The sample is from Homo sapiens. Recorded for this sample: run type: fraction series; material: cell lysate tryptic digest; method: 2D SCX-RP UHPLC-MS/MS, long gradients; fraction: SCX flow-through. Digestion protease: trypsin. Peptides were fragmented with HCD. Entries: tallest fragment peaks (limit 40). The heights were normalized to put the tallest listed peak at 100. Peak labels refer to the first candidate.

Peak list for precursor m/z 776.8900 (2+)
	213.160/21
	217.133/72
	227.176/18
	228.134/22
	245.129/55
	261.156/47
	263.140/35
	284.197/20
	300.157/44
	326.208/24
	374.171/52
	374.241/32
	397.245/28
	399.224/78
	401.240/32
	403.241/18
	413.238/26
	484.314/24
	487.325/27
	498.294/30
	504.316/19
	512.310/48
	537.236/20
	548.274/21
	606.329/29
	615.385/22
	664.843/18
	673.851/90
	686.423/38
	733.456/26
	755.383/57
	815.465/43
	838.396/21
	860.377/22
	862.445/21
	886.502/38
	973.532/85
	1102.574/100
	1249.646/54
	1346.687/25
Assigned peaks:
- y(2) +NK, 261.156
- y(3) +L, 374.241
- y(4) +L, 487.325
- y(5) +Q, 615.385
- y(6) +A, 686.423
- y(7) +E, 815.465
- y(8) +A, 886.502
- y(9) +S, 973.532
- y(10) +E, 1102.574
- y(11) +F, 1249.646
- y(12) +P, 1346.687
- y(12)^2, 673.851
- y(12)-H2O^2, 664.843
- PF-CO internal, 217.133
- LL internal, 227.176
- LN internal, 228.134
- PF internal, 245.129
- PFE internal, 374.171
Interpretation: (+43.01)-YPFESAEAQLLNK [high, 99%]
Formula: C70H105N17O23 | Theoretical neutral mass: 1551.7569 Da | Precursor error: +5.5 ppm | Matched intensity: 56% | Cleavages seen: 11 of 12 | Species: Homo sapiens